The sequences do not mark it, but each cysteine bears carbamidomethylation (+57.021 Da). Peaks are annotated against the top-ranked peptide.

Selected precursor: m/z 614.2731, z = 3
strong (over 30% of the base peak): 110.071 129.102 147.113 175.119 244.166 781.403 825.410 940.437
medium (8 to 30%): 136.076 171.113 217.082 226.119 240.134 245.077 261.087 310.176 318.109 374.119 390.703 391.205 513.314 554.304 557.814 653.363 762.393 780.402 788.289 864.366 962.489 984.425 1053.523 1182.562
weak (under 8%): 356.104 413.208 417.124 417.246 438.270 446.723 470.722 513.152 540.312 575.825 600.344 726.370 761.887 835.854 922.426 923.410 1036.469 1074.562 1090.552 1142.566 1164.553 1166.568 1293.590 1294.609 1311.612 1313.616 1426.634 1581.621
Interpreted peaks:
mz,ion
147.11,y1+
310.18,y2+
438.27,y3+
653.36,y5+
825.41,y7+
413.21,y7++
940.44,y8+
470.72,y8++
1053.52,y9+
1182.56,y10+
1311.61,y11+
1426.63,y12+
835.85,y14++
864.37,y15++
171.11,b2+
788.29,b7+
129.10,y1-H2O+
922.43,y8-H2O+
923.41,y8-NH3+
1164.55,y10-H2O+
1293.59,y11-H2O+
374.12,internal EDE
417.12,internal GDED
136.08,immonium Y
Sequence: LGDEDEEIDGDTNKYK
Estimated confidence: 0.99
Modifications: none; Elemental formula: C76H117N19O34; Theoretical neutral mass: 1839.8010 Da; Bond coverage: 12 of 15; From protein: DNA polymerase alpha catalytic subunit (POLA1, P09884); Location: 816-831

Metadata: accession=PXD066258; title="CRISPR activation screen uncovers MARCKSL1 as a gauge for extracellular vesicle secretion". Sample origin: Homo sapiens. TurboID streptavidin pull-down gel bands; reduction, alkylation, in-gel trypsin digestion. Digest: trypsin. Frag. method: HCD.